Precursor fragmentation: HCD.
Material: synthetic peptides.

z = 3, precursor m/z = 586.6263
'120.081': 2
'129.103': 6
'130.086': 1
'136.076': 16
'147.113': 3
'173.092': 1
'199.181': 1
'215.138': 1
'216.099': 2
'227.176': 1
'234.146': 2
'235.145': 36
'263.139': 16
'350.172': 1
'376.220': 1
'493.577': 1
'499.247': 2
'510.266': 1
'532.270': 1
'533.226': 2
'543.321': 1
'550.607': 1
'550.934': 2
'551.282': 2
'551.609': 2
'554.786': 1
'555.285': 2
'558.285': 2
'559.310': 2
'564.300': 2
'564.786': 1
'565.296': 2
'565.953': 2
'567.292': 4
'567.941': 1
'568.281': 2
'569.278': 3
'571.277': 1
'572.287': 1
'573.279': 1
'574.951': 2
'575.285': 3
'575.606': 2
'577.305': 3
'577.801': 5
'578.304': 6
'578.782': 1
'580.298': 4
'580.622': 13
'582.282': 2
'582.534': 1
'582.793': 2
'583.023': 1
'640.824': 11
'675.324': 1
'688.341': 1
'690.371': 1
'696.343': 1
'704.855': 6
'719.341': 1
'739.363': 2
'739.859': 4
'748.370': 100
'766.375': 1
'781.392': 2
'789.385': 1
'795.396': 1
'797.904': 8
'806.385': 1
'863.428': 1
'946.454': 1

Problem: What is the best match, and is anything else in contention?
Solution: {"YVSQFNRPFNEAASK": "99%"}

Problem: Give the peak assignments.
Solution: y1 = 147.113, y2 = 234.146, y4 = 376.220, y7 = 766.375, y8 = 863.428, y9(2+) = 510.266, y10(2+) = 567.292, y11(2+) = 640.824, y12(2+) = 704.855, y13(2+) = 748.370, y13(3+) = 499.247, y14(2+) = 797.904, y14(3+) = 532.270, b2 = 263.139, b3 = 350.172, b14(2+) = 806.385, y1-18 = 129.103, y1-17 = 130.086, y10-18(2+) = 558.285, y12-17(2+) = 696.343, y13-18(2+) = 739.363, y13-17(2+) = 739.859, y14-17(2+) = 789.385, a2 = 235.145, p-18(3+) = 580.622, internal SQ = 216.099, F immonium = 120.081, Y immonium = 136.076